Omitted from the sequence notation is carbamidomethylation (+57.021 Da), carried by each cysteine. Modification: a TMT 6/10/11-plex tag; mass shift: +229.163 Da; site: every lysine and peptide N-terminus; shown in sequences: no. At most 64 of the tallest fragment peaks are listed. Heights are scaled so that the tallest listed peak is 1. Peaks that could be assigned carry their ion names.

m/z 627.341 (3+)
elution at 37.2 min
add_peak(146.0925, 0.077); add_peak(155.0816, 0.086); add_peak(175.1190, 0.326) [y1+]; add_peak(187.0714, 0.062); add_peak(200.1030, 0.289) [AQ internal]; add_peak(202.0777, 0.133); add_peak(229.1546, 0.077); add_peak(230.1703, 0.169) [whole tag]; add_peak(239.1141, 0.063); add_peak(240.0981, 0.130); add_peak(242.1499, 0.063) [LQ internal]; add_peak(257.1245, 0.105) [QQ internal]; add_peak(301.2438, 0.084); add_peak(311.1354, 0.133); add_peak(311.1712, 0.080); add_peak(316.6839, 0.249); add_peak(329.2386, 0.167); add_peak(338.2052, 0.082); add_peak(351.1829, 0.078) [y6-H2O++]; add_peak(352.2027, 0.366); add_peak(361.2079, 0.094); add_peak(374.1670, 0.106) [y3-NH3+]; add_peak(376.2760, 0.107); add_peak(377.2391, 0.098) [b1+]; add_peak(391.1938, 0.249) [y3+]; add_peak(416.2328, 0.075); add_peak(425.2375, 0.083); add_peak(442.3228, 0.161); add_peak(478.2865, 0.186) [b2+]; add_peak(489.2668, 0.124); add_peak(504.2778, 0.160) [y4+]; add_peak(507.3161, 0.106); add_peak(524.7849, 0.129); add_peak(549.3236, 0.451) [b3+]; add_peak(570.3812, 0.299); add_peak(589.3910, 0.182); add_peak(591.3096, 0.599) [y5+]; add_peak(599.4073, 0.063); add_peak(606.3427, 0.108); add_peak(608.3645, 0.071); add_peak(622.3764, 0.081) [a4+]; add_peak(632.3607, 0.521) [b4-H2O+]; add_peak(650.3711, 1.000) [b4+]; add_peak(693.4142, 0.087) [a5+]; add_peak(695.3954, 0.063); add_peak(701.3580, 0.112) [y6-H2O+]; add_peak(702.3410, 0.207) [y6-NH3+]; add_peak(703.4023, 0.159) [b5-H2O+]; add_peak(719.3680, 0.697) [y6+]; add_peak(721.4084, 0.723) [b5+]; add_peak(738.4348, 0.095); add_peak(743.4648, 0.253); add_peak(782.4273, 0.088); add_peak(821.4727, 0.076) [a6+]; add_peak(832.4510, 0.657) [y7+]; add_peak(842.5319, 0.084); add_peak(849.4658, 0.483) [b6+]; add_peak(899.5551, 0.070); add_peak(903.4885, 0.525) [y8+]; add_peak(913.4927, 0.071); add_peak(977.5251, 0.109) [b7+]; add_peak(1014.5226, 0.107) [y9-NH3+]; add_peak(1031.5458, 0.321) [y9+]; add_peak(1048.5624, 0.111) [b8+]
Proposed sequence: FTATAQQALQSISER (0.99)
Modifications: only the fixed ones
Molecular formula: C78[13C]4H135N22[15N]O27
Matched intensity: 68%
Bonds covered: 13 of 14
Protein: GNAT family N-acetyltransferase (EU348_14790, A0A411DPT5)
Precursor neutral mass: 1879.001 Da
Order taken from the database: S13-E14

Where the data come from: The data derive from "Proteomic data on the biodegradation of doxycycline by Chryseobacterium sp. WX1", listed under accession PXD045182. Sample from Chryseobacterium sp. P567. Experimental condition: strain: WX1; material: cells; time: 24 h; medium: doxycycline degradation medium. The proteins underwent trypsin digestion. Instrument: Orbitrap Exploris 480 (fragmentation by HCD).